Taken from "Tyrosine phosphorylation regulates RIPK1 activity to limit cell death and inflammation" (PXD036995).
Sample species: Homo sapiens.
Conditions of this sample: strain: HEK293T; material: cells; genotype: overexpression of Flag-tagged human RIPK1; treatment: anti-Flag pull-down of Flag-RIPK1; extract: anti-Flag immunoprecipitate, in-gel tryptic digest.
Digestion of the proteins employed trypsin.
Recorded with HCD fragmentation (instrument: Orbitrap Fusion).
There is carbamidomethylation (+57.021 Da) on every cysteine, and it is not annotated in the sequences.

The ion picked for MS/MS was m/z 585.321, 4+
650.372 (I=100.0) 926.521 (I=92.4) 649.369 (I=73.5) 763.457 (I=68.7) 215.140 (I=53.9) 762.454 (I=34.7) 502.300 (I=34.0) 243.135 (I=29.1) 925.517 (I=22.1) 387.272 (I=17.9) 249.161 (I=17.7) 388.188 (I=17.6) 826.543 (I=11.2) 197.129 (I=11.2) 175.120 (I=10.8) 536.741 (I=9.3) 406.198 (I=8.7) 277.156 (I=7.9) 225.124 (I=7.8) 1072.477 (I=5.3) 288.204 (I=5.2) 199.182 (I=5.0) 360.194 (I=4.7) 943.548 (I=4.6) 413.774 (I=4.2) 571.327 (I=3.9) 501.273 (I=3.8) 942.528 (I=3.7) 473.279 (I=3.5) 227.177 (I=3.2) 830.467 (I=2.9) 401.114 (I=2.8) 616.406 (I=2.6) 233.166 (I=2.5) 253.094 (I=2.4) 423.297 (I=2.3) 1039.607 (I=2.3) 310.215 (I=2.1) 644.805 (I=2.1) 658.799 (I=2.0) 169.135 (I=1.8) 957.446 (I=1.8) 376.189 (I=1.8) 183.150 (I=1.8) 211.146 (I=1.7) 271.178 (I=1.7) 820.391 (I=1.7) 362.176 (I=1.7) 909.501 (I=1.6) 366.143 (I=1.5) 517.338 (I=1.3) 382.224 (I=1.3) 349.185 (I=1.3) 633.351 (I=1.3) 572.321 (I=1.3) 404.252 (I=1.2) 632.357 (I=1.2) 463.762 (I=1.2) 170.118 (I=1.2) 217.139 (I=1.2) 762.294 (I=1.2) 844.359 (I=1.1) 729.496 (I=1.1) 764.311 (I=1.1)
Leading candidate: DHPDHELIDPFPVPLVIIGSK, 90%
Mods: none; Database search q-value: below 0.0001; Residues whose order the peaks leave open: D1-H2, P3-E6, P10-F11, P12-V13, I18-K21
Marked peaks: 404.252: y4 | 517.338: y5 | 616.406: y6 | 729.496: y7 | 826.543: y8 | 413.774: y8(2+) | 253.094: b2 | 366.143: b6(2+) | 844.359: b7 | 957.446: b8 | 1072.477: b9 | 536.741: b9(2+) | 658.799: b11(2+)
Likely interfering peptide: ELYLFDVLR/2 at m/z 584.33, with 175.120: y1 | 243.135: b2 | 288.204: y2 | 387.272: y3 | 406.198: b3 | 502.300: y4 | 649.369: y5 | 762.454: y6 | 925.517: y7